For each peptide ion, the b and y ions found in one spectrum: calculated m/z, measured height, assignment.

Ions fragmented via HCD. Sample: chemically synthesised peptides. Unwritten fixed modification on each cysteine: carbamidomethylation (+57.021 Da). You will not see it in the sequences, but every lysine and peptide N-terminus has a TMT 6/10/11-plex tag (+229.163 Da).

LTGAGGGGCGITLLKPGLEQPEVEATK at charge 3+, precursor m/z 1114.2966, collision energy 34
908.032|1000 = b15(2+); 1526.826|950 = y12; 1002.567|760 = y7; 1130.583|320 = b11; 343.254|310 = b1;
548.361|310 = y3; 1457.798|250 = b14; 376.276|230 = y1; 677.403|210 = y4; 1106.132|210 = b19(2+);
1231.630|210 = b12; 1344.714|210 = b13; 572.361|200 = b4; 942.546|200 = y13(2+); 477.323|190 = y2;
1017.498|190 = b10; 1170.161|180 = b20(2+); 776.472|160 = y5; 444.302|150 = b2; 1815.056|140 = b15;
501.323|120 = b3; 1259.668|120 = y9; 960.477|110 = b9; 1429.774|110 = y11; 629.382|90 = b5;
800.446|90 = b8; 1372.752|90 = y10; 686.403|80 = b6; 743.425|80 = b7; 1041.611|80 = b18(2+);
763.917|70 = y12(2+); 985.069|70 = b17(2+); 1884.084|70 = y13; 999.088|60 = y14(2+); 1055.630|60 = y15(2+);
1499.818|60 = y26(2+); 1283.209|50 = b22(2+); 905.514|40 = y6; 1332.743|30 = b23(2+); 1449.294|30 = y25(2+);
1997.168|30 = y14; 1191.206|20 = y18(2+); 1356.754|20 = y22(2+); 1397.265|20 = b24(2+); 1432.783|20 = b25(2+);
1483.307|20 = b26(2+); 501.787|10 = y7(2+)

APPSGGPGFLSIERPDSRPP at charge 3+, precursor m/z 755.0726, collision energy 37
301.207|1000 = b1; 982.005|750 = y19(2+); 369.224|620 = y3; 412.722|590 = y7(2+); 696.388|530 = b6;
850.462|410 = b8; 824.437|310 = y7; 933.479|270 = y18(2+); 884.952|200 = y17(2+); 997.530|170 = b9;
577.302|130 = y10(2+); 639.366|130 = b5; 784.415|130 = y14(2+); 398.260|120 = b2; 582.345|100 = b4;
633.844|100 = y11(2+); 841.436|100 = y16(2+); 1153.596|80 = y10; 456.257|70 = y4; 477.244|70 = y8(2+);
533.786|70 = y9(2+); 947.997|70 = b17(2+); 953.480|70 = y8; 812.926|60 = y15(2+); 1110.615|60 = b10;
668.336|50 = y6; 707.378|40 = y12(2+); 1066.564|40 = y9; 1197.646|40 = b11; 735.889|30 = y13(2+);
1266.680|30 = y11; 116.071|20 = y1; 213.123|20 = y2; 1439.773|20 = b13; 1310.731|10 = b12

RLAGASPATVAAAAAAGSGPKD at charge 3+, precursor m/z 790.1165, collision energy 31
648.385|1000 = b12(2+); 612.867|970 = b11(2+); 683.904|850 = b13(2+); 719.422|560 = b14(2+); 577.348|470 = b10(2+);
789.430|460 = y6; 527.814|350 = b9(2+); 860.468|290 = y7; 645.377|280 = y4; 754.941|270 = b15(2+);
931.505|210 = y8; 588.355|180 = y3; 732.409|170 = y5; 1002.542|140 = y9; 477.290|70 = b8(2+);
1073.579|70 = y10; 1054.621|50 = b9; 785.483|40 = b6; 818.970|40 = b17(2+); 862.486|40 = b18(2+);
1144.616|40 = y11; 294.681|30 = y3(2+); 953.573|30 = b8; 1153.689|30 = b10; 1224.726|30 = b11;
323.192|20 = y4(2+); 386.271|20 = b1; 430.737|20 = y7(2+); 491.303|20 = y2; 1215.653|20 = y12;
1295.763|20 = b12; 366.708|10 = y5(2+); 393.245|10 = b6(2+); 698.451|10 = b5; 1366.800|10 = b13;
1437.838|10 = b14

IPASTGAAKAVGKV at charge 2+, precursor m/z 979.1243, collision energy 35
808.001|1000 = y13(2+); 343.254|930 = b1; 1614.994|500 = y13; 532.366|140 = y3; 920.585|140 = b13(2+);
702.471|90 = y5; 1059.729|60 = y6; 598.376|50 = b4; 631.434|50 = y4; 699.424|50 = b5;
1130.766|50 = y7; 475.344|40 = y2; 511.344|40 = b3; 713.445|40 = b11(2+); 1255.777|40 = b9;
1326.815|40 = b10; 1425.883|40 = b11; 1446.904|40 = y11; 628.392|30 = b9(2+); 629.916|30 = y9(2+);
663.911|30 = b10(2+); 723.956|30 = y11(2+); 827.482|30 = b7; 1201.803|30 = y8; 1258.825|30 = y9;
1359.872|30 = y10; 440.307|20 = b2; 680.440|20 = y10(2+); 898.520|20 = b8; 1517.942|20 = y12

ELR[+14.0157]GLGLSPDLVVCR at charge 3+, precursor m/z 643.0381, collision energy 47
641.372|1000 = b10(2+); 175.119|730 = y1; 359.213|470 = b1; 646.370|450 = y5; 335.150|220 = y2;
434.218|220 = y3; 535.332|220 = b8(2+); 472.297|190 = b2; 533.286|180 = y4; 761.397|150 = y6;
858.450|140 = y7; 321.710|110 = b3(2+); 435.274|100 = b6(2+); 491.816|100 = b7(2+); 1281.736|90 = b10;
945.482|70 = y8; 1115.588|50 = y10; 350.221|40 = b4(2+); 697.914|40 = b11(2+); 1285.693|40 = y12;
869.541|30 = b6; 1069.657|30 = b8; 406.763|20 = b5(2+); 784.951|20 = y14(2+); 429.729|10 = y7(2+);
583.858|10 = b9(2+); 982.625|10 = b7; 1058.566|10 = y9